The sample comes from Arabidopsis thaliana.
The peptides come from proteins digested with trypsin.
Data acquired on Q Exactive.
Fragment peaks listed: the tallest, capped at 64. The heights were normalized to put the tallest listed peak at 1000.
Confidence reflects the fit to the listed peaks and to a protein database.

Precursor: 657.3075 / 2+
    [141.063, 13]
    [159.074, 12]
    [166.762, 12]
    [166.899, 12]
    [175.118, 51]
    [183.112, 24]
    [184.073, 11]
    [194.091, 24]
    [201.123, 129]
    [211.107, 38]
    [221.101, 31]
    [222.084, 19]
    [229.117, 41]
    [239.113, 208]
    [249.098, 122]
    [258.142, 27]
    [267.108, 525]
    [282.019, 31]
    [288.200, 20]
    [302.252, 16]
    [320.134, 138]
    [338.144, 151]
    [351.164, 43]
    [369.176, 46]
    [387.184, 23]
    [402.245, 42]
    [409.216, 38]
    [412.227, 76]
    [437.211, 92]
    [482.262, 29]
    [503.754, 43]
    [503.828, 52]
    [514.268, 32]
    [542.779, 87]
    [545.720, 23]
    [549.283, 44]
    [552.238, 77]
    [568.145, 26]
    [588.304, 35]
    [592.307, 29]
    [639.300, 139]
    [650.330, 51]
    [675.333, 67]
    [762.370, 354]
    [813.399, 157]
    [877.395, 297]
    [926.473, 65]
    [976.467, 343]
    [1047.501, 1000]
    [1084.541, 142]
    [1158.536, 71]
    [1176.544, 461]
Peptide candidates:
1. HEAVDSSGENIR (confidence 99%)
Mods: none | Formula: C52H84N18O22 | Backbone bonds with an ion: 10 of 11 | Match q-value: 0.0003 | Residues whose order the peaks leave open: G8-E9
Annotated peaks: y1 = 175.12 | y2 = 288.20 | y3 = 402.25 | y5 = 588.30 | y6 = 675.33 | y7 = 762.37 | y8 = 877.40 | y9 = 976.47 | y10 = 1047.50 | y11 = 1176.54 | b2 = 267.11 | b3 = 338.14 | b4 = 437.21 | b5 = 552.24 | y11-H2O = 1158.54 | b2-H2O = 249.10 | b3-H2O = 320.13 | a2 = 239.11 | a4 = 409.22